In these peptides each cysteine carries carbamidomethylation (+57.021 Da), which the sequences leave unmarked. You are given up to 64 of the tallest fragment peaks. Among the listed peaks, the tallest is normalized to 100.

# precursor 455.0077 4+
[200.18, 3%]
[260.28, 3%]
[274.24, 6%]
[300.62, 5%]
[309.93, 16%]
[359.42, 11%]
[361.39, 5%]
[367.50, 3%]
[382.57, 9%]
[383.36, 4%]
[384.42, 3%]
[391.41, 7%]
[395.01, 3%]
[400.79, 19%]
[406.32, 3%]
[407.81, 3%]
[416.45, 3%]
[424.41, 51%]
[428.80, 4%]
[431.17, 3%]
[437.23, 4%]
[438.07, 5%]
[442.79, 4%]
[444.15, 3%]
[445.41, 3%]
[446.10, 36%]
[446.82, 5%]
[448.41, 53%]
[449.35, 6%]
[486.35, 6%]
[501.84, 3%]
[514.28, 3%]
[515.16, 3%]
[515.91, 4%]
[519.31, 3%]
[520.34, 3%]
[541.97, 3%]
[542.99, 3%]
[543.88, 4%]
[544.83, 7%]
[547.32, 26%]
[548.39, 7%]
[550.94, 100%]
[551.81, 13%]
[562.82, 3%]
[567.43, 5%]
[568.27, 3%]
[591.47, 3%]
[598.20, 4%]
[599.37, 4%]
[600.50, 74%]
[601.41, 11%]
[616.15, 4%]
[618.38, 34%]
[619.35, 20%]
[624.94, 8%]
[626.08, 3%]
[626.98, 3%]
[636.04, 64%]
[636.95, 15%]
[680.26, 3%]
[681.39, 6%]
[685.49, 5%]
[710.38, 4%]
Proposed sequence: CVIHLHTPAAVAVSTLK
Estimated probability: 0.99
Mods: only the fixed ones; Chemical formula: C81H137N23O22S; Precursor mass error: -0.7 ppm; Neutral mass: 1816.002 Da; Order not fixed by the main ion series: C1-A10, T15-K17
Fragment matches:
[200.18, 3%] [?]
[260.28, 3%] [?]
[274.24, 6%] [?]
[300.62, 5%] [?]
[309.93, 16%] [y6 2+]
[359.42, 11%] [y7 2+]
[361.39, 5%] [y3]
[367.50, 3%] [?]
[382.57, 9%] [?]
[383.36, 4%] [?]
[384.42, 3%] [?]
[391.41, 7%] [?]
[395.01, 3%] [?]
[400.79, 19%] [b11 3+]
[406.32, 3%] [?]
[407.81, 3%] [?]
[416.45, 3%] [?]
[424.41, 51%] [b12 3+]
[428.80, 4%] [?]
[431.17, 3%] [?]
[437.23, 4%] [?]
[438.07, 5%] [?]
[442.79, 4%] [?]
[444.15, 3%] [?]
[445.41, 3%] [?]
[446.10, 36%] [?]
[446.82, 5%] [?]
[448.41, 53%] [y4]
[449.35, 6%] [y4 M+1]
[486.35, 6%] [?]
[501.84, 3%] [?]
[514.28, 3%] [?]
[515.16, 3%] [?]
[515.91, 4%] [?]
[519.31, 3%] [?]
[520.34, 3%] [?]
[541.97, 3%] [?]
[542.99, 3%] [?]
[543.88, 4%] [?]
[544.83, 7%] [?]
[547.32, 26%] [y5]
[548.39, 7%] [y5 M+1]
[550.94, 100%] [b10 2+]
[551.81, 13%] [?]
[562.82, 3%] [?]
[567.43, 5%] [?]
[568.27, 3%] [?]
[591.47, 3%] [?]
[598.20, 4%] [?]
[599.37, 4%] [?]
[600.50, 74%] [b11 2+]
[601.41, 11%] [?]
[616.15, 4%] [?]
[618.38, 34%] [y6]
[619.35, 20%] [?]
[624.94, 8%] [?]
[626.08, 3%] [?]
[626.98, 3%] [?]
[636.04, 64%] [b12 2+]
[636.95, 15%] [?]
[680.26, 3%] [?]
[681.39, 6%] [?]
[685.49, 5%] [?]
[710.38, 4%] [?]

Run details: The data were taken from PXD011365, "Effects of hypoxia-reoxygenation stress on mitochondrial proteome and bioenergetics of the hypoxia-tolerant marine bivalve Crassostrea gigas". The sample comes from Magallana gigas. Sample details: material: gill mitochondria; extract: phosphoprotein-enriched mitochondrial proteins. The proteins were cleaved with trypsin. Fragments were measured at unit resolution, so match them within 0.5 m/z.